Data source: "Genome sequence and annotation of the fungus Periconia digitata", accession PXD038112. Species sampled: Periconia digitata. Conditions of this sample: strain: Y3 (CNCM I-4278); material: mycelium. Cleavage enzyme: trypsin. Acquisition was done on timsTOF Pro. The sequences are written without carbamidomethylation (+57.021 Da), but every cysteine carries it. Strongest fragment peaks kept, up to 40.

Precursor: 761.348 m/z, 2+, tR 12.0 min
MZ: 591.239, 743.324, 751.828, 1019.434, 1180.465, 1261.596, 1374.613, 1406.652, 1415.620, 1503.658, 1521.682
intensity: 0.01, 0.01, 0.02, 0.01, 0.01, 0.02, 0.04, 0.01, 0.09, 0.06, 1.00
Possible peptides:
#1 DSAHAAQEQSVHIE | tentative
Ions assigned: 1406.65 [y13]; 1374.61 [b13]